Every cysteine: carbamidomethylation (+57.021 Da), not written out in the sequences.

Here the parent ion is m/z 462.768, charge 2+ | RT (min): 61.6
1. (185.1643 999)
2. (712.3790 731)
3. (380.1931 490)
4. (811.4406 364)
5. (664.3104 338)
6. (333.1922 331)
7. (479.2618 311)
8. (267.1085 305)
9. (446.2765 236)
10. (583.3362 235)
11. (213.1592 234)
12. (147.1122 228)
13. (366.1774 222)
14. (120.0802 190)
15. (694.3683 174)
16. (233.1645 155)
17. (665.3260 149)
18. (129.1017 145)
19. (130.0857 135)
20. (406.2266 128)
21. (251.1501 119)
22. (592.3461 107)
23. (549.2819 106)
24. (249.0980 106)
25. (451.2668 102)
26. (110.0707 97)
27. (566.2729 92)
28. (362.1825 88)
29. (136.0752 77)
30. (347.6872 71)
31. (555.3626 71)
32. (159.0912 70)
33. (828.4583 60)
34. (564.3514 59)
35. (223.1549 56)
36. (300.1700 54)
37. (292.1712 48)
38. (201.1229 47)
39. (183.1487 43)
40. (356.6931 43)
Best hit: LVEHIWK
Certainty: 99%
Other contenders: -
PTMs: none | Calculated mass: 923.5229 Da | Matched intensity: 84% | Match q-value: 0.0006
Ions assigned:
1. (185.1643 999) (a2)
2. (712.3790 731) (y5)
3. (380.1931 490) (internal EHI)
4. (811.4406 364) (y6)
5. (664.3104 338) (?)
6. (333.1922 331) (y2)
7. (479.2618 311) (b4)
8. (267.1085 305) (internal EH)
9. (446.2765 236) (y3)
10. (583.3362 235) (y4)
11. (213.1592 234) (b2)
12. (147.1122 228) (y1)
13. (366.1774 222) (internal VEH)
14. (120.0802 190) (?)
15. (694.3683 174) (y5-H2O)
16. (233.1645 155) (?)
17. (665.3260 149) (?)
18. (129.1017 145) (y1-H2O)
19. (130.0857 135) (y1-NH3)
20. (406.2266 128) (y6^2)
21. (251.1501 119) (internal HI)
22. (592.3461 107) (b5)
23. (549.2819 106) (?)
24. (249.0980 106) (internal EH-H2O)
25. (451.2668 102) (a4)
26. (110.0707 97) (imm H)
27. (566.2729 92) (internal EHIW)
28. (362.1825 88) (internal EHI-H2O)
29. (136.0752 77) (?)
30. (347.6872 71) (y5-H2O^2)
31. (555.3626 71) (?)
32. (159.0912 70) (imm W)
33. (828.4583 60) (?)
34. (564.3514 59) (a5)
35. (223.1549 56) (internal HI-CO)
36. (300.1700 54) (internal IW)
37. (292.1712 48) (y4^2)
38. (201.1229 47) (?)
39. (183.1487 43) (?)
40. (356.6931 43) (y5^2)

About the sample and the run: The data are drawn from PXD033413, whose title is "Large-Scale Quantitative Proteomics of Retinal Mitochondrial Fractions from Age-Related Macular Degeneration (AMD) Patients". Species of origin: Homo sapiens. Sample details: material: retinal pigment epithelium, organelle-enriched fraction; clinical group: early AMD (Minnesota Grading System stage 2). Digestion: trypsin. The peptides were measured on Orbitrap Fusion Lumos.